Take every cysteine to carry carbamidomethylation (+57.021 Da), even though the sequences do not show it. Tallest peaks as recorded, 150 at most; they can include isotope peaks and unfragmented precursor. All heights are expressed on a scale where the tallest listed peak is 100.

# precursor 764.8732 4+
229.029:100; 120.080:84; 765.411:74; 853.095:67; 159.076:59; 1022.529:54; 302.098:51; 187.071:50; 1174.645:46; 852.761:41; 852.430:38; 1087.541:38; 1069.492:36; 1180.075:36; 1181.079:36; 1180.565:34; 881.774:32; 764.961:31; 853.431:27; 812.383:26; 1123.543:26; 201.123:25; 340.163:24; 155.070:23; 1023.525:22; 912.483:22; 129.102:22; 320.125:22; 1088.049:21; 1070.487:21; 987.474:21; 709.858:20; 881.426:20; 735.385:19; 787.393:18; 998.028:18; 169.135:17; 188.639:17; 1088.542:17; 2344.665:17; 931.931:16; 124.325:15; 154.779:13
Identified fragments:
| m/z | ion |
|---|---|
| 1069.492 | y9+ |
| 987.474 | y16++ |
| 1087.541 | y18++ |
| 1180.075 | y20++ |
| 852.430 | y22+++ |
| 881.426 | y23+++ |
| 187.071 | b2+ |
| 302.098 | b3+ |
| 812.383 | b8+ |
| 159.076 | a2+ |
| 201.123 | internal LS |
| 120.080 | F immonium |
| 852.761 | y22+++ iso1 |
| 853.095 | y22+++ iso2 |
| 853.431 | y22+++ iso3 |
| 1070.487 | y9+ iso1 |
| 1088.049 | y18++ iso1 |
| 1088.542 | y18++ iso2 |
Peptide: DADLSPVNASIIKENYEKDEDFLSSTR (90%)
Precursor mass error: +0.5 ppm
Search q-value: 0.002
Precursor neutral mass: 3055.464 Da
Residues whose order the peaks leave open: D1-A2, P6-V7, S10-I11, I12-K18, D19-R27

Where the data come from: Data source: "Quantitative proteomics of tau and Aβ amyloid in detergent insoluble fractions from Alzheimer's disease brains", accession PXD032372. Source species: Homo sapiens. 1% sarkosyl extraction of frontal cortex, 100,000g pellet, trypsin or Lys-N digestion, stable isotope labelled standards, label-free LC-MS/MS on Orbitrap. The sample: material: frontal cortex; clinical group: Alzheimer's disease. Digested with trypsin. Instrument: Orbitrap Eclipse, HCD.